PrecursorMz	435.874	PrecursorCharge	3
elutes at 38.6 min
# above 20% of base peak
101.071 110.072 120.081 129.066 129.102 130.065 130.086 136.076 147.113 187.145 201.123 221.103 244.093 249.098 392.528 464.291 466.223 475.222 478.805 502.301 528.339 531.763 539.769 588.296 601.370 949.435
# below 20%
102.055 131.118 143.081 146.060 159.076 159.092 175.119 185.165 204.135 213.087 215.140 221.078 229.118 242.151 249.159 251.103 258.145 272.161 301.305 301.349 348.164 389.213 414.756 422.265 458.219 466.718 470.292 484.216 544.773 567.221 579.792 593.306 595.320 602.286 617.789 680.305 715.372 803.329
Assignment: AGDLPDRDTW[Dioxidation]K (0.85)
Mods: dioxidation on W10
Elemental formula: C55H84N16O21
Calculated monoisotopic mass: 1304.5997 Da
Cleavages seen: 5 of 10
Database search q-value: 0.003
Measured neutral mass: 1304.600 Da
Residues the ladder does not order: P5-W10
Assigned peaks: 101.07 is a2, 129.07 is b2, 129.10 is y1-H2O, 130.09 is y1-NH3, 147.11 is y1, 159.09 is Imm-W, 244.09 is b3, 475.22 is y7^2+, 484.22 is int. PDRD, 531.76 is y8^2+, 617.79 is y10^2+, 803.33 is int. PDRDTW[Dioxidation], 949.44 is y7

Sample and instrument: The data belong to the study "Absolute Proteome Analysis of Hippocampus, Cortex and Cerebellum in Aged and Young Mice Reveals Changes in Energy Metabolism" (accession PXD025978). Biological source: Mus musculus. Conditions of this sample: strain: C57BL/10J; extract: SDS lysate, MED FASP LysC and trypsin digest. Digestion enzyme: trypsin. Instrument and fragmentation method: Q Exactive HF, HCD.